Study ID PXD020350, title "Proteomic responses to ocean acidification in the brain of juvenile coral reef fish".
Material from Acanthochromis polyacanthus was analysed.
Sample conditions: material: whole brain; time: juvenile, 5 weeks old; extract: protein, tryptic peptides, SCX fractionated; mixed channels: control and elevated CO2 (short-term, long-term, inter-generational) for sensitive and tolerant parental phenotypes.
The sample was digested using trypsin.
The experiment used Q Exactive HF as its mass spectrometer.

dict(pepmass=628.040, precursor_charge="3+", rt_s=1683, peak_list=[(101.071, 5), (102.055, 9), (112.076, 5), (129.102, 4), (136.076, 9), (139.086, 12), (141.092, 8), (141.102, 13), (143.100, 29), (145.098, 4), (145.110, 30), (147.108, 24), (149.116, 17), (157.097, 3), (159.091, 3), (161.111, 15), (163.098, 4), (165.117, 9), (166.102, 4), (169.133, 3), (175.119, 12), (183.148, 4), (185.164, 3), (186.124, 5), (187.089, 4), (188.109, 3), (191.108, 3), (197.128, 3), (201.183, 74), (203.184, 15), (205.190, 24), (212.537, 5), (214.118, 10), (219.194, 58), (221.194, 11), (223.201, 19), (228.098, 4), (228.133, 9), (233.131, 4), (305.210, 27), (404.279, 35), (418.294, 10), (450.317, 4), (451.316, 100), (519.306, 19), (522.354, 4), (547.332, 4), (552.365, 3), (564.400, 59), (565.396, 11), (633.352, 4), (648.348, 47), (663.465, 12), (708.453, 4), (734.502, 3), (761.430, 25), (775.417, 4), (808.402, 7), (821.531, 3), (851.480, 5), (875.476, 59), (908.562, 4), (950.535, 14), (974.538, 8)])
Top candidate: [+304.2054]-VDEINVSSAVLK[+304.2054] [99%]
Formula: C69[13C]14H144N20[15N]2O26
Calculated monoisotopic mass: 1881.1033 Da
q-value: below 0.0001
Protein match: NADH dehydrogenase [ubiquinone] 1 alpha subcomplex subunit 8 (A0A3Q1F7H5)
Location: 15-26
Measured neutral mass: 1881.098 Da
Order not shown by the fragments: none
Annotation: y1 at 451.32; y2 at 564.40; y3 at 663.47; y4 at 734.50; y5 at 821.53; y6 at 908.56; b1 at 404.28; b2 at 519.31; b3 at 648.35; b4 at 761.43; b5 at 875.48; b6 at 974.54; immonium E at 102.06; intact tag at 305.21